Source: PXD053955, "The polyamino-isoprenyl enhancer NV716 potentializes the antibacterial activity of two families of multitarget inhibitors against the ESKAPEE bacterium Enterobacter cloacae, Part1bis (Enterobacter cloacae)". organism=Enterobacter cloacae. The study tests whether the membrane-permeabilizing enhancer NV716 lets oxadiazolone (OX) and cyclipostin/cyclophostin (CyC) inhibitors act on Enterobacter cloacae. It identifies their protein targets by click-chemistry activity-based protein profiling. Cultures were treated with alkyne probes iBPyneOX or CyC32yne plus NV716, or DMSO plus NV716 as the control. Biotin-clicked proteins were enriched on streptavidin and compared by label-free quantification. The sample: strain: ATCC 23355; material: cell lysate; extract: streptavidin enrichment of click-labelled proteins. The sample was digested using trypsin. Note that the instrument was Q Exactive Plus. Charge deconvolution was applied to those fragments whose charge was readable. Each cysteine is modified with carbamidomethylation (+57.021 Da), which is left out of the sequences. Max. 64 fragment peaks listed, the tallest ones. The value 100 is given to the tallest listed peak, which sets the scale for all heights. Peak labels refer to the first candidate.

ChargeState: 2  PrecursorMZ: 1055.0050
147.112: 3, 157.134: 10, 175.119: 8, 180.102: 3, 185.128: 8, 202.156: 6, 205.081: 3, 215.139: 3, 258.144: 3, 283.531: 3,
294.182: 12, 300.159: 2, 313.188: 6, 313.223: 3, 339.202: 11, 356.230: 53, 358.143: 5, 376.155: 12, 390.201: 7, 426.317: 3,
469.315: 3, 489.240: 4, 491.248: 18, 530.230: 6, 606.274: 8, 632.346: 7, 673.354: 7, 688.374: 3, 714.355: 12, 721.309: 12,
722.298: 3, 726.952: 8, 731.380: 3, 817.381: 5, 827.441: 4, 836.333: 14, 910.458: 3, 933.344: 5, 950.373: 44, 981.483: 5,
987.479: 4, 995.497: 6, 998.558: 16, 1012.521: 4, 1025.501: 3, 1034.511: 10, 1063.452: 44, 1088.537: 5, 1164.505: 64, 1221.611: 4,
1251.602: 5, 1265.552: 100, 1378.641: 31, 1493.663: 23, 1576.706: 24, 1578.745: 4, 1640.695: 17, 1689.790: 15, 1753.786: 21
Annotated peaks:
147.112  y1 +K
390.201  y3 +NE
491.248  y4 +T
606.274  y5 +D
721.309  y6 +D
836.333  y7 +D
950.373  y8 +N
1063.452  y9 +L
1164.505  y10 +T
1265.552  y11 +T
1378.641  y12 +L
1493.663  y13 +D
1640.695  y14 +M[Oxidation]
1753.786  y15 +L
185.128  b2 +AL
356.230  b3 +K[Carbamyl]
469.315  b4 +L
731.380  b6 +M[Oxidation]D
258.144  y2-18
933.344  y8-17
1576.706  y14-64
1689.790  y15-64
339.202  b3-17
714.355  b6-17
827.441  b7-17
157.134  a2
215.139  int LT
376.155  int LM[Oxidation]D
489.240  int LM[Oxidation]DL
Potential peptides:
* ALK[Carbamyl]LM[Oxidation]DLTTLNDDDTNEK: 90%
Modifications: carbamylation on K3 and oxidation on M5 | Theoretical neutral mass: 2107.9943 Da | Precursor error: +0.5 ppm | Bond coverage: 15 of 17 | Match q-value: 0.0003 | Observed mass: 2107.995 Da | Order not shown by the fragments: A1-L2, N16-E17